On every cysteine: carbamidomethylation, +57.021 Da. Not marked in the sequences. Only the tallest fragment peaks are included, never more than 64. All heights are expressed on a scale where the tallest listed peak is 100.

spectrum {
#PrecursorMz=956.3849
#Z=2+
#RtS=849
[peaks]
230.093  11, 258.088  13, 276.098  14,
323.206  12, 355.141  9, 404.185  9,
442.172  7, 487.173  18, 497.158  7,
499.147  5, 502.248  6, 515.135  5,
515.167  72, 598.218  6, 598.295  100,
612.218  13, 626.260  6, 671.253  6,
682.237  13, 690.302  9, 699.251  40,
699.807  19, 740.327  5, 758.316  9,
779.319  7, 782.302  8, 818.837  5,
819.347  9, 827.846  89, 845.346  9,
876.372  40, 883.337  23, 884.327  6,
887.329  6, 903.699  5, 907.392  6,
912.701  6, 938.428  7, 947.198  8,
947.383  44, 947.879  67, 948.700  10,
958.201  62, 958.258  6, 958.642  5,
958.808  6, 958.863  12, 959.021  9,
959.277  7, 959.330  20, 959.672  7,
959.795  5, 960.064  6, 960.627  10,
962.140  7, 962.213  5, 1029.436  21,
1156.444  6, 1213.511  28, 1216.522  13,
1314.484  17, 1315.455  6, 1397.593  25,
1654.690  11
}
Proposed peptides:
  CPPCPSPSPSSCPPKPC (high)
Formula: C78H122N22O26S4; Intensity explained: 70%; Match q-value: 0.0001; Observed mass: 1910.755 Da; Peptide ends: one end was not made by the enzyme
Identified fragments: a2 (230.093) | b2 (258.088) | y2 (276.098) | internal PPK (323.206) | b3 (355.141) | y3 (404.185) | internal PCPS (442.172) | a4 (487.173) | b4-H2O (497.158) | b4 (515.167) | y5 (598.295) | b5 (612.218) | a6 (671.253) | y13-H2O^2 (690.302) | b6 (699.251) | y6 (758.316) | y14^2 (779.319) | b15^2 (818.837) | y15-NH3^2 (819.347) | y15^2 (827.846) | y7 (845.346) | y16^2 (876.372) | b8 (883.337) | precursor-H2O^2 (947.383) | precursor-NH3^2 (947.879) | y9 (1029.436) | y11 (1213.511) | b12 (1314.484) | y13 (1397.593) | y15 (1654.690)

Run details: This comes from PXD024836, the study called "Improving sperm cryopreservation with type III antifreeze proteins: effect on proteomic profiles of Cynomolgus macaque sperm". Sample details: organism: Macaca fascicularis; material: sperm. Protease used: trypsin. Mass spectrometer used: timsTOF Pro.